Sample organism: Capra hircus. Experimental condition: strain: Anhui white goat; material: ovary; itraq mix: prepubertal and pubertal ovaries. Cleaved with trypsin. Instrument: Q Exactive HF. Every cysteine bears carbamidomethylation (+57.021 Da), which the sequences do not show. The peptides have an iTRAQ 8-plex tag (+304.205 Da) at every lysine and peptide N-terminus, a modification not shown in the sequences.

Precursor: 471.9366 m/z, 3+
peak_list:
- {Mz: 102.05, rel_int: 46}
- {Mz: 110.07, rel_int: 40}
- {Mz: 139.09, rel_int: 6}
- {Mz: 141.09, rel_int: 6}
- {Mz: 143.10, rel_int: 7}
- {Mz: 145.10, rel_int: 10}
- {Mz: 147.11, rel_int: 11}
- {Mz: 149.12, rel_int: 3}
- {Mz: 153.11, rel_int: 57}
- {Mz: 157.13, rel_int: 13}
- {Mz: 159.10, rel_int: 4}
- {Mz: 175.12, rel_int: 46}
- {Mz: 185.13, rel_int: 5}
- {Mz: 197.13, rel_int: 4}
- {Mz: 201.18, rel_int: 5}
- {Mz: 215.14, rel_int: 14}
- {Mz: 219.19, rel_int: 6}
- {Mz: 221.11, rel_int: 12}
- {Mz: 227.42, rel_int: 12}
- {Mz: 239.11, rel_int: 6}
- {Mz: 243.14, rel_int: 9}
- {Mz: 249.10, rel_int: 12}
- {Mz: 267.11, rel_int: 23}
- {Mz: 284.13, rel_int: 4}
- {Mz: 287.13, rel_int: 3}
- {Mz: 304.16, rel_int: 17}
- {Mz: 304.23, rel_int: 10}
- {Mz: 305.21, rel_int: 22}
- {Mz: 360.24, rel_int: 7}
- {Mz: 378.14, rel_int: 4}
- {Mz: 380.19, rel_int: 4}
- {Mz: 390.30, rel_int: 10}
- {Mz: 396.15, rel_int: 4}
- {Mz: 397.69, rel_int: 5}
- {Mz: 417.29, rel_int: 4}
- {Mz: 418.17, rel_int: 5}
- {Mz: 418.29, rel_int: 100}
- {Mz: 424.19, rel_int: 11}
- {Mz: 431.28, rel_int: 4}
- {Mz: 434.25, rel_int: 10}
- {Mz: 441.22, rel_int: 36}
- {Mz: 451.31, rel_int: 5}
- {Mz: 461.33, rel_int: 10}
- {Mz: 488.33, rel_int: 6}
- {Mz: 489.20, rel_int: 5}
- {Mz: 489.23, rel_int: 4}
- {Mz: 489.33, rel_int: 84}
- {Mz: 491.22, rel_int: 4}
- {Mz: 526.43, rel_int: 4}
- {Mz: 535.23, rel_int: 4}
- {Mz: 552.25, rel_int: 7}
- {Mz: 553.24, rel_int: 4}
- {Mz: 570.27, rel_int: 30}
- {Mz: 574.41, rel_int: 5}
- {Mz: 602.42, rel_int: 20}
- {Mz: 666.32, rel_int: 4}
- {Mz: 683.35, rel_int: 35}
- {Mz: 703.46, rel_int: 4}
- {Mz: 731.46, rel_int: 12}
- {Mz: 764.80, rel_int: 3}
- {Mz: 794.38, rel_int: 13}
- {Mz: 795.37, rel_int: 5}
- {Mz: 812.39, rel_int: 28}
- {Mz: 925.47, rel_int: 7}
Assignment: LALELEHER (confidence 0.99)
Precursor mass error: -3.6 ppm
Matched intensity: 73%
Cleavages seen: 8 of 8
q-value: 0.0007
Peak annotations: 102.05 (Imm-E) | 110.07 (Imm-H) | 157.13 (AL-CO internal) | 175.12 (y1) | 185.13 (AL internal) | 215.14 (LE-CO internal) | 221.11 (y3 2+) | 239.11 (EH-CO internal) | 243.14 (LE internal) | 249.10 (EH-H2O internal) | 267.11 (EH internal) | 287.13 (y2-NH3) | 304.16 (y2) | 390.30 (a1) | 396.15 (EHE internal) | 397.69 (y6-H2O 2+) | 418.29 (b1) | 424.19 (y3-NH3) | 441.22 (y3) | 461.33 (a2) | 489.33 (b2) | 552.25 (y4-H2O) | 553.24 (y4-NH3) | 570.27 (y4) | 602.42 (b3) | 666.32 (y5-NH3) | 683.35 (y5) | 703.46 (a4) | 731.46 (b4) | 794.38 (y6-H2O) | 795.37 (y6-NH3) | 812.39 (y6) | 925.47 (y7)